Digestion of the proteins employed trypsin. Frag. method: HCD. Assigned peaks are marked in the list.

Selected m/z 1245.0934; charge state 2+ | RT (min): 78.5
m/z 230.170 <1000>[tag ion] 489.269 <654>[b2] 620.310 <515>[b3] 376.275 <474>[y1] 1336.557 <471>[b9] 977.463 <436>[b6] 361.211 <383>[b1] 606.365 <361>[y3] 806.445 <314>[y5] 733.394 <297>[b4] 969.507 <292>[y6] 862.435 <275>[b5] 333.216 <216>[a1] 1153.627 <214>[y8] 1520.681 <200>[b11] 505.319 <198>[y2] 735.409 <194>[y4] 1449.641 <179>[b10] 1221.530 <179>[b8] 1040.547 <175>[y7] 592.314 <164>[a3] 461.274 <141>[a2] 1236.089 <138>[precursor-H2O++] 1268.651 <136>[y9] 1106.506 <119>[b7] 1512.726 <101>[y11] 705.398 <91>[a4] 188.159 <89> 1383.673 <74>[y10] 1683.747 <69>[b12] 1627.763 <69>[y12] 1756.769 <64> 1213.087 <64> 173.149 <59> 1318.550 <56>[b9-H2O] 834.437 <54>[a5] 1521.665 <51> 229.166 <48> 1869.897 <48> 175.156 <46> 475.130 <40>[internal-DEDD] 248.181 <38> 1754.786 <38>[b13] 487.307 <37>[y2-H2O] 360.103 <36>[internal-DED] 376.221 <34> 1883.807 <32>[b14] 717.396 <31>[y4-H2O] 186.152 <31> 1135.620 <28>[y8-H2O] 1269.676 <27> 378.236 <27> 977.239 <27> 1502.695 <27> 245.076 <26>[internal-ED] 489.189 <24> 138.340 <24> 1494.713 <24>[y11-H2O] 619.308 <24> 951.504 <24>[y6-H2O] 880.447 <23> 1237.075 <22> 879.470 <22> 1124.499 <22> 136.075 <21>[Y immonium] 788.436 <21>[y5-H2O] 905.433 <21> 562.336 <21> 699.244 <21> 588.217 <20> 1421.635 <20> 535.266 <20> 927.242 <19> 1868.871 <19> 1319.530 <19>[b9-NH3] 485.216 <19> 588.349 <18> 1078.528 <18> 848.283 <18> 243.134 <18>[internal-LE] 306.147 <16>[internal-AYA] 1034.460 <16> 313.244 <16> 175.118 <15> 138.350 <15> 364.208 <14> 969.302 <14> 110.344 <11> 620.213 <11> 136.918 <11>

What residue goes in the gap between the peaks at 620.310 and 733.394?
Spacing 113.084 -> leucine or isoleucine (L/I), residue mass 113.084.

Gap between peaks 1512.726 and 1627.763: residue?
Peak-to-peak difference 115.037; matches aspartate (D), residue mass 115.027.

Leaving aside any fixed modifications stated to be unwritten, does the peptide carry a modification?
Yes, as follows: a TMT 6/10/11-plex tag on the N-terminus and a TMT 6/10/11-plex tag on K17.

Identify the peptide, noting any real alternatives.
[+229.1629]-MQMLEDEDDLAYAETEK[+229.1629], near certain

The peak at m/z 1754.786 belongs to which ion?
The identity of the m/z 1754.786 peak is b13: the first 13 residues (MQMLEDEDDLAYA), charge 1+.

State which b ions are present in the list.
b1, b2, b3, b4, b5, b6, b7, b8, b9, b10, b11, b12, b13 and b14.

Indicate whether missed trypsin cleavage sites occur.
No missed cleavages.